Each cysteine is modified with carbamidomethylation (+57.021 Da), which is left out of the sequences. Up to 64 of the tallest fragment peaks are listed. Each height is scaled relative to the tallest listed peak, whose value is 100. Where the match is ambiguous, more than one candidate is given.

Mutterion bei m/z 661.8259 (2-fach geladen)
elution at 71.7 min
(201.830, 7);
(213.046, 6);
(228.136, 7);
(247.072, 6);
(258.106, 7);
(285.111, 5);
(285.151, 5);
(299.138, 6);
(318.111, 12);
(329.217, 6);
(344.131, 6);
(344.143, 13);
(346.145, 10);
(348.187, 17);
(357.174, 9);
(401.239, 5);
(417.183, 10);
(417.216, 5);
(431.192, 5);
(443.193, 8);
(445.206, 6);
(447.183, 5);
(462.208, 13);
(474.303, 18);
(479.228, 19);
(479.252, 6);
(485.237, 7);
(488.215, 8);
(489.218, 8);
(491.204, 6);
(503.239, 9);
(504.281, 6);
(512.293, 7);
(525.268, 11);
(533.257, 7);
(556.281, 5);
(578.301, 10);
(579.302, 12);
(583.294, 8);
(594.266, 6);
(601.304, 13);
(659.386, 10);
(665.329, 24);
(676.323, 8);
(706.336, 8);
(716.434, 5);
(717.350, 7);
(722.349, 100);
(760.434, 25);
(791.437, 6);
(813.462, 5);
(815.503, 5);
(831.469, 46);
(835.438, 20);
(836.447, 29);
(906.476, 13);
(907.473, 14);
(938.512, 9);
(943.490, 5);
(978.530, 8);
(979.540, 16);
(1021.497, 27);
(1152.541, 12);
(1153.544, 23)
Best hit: AVMDALGSVMSNK (almost certain)
Bond coverage: 9 of 12; Source protein: Probable serine hydroxymethyltransferase, cytosolic (SPAC24C9.12c, O13972); Location: 46-58; Precursor neutral mass: 1321.637 Da; Order taken from the database: A1-V2, S11-K13
Matched peaks:
348.187	y(3)
479.228	y(4)
578.301	y(5)
665.329	y(6)
722.349	y(7)
835.438	y(8)
906.476	y(9)
1021.497	y(10)
1152.541	y(11)
417.183	b(4)
488.215	b(5)
601.304	b(6)
462.208	y(4)-NH3
583.294	b(6)-H2O
318.111	int MDA
346.145	int VMD
907.473	y(9) 13C
Another precursor seems to contribute: DDLFATNASIVR, 2+, precursor 661.34. Ions: b(3) 344.143, y(4) 474.303, y(6) 659.386, y(7) 760.434, y(8) 831.469

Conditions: The origin of the sample is Schizosaccharomyces pombe 927. Sample details: material: mitochondria; extract: anti-cMyc immunoprecipitate. The proteins had been digested by trypsin. For these measurements the instrument was timsTOF Pro.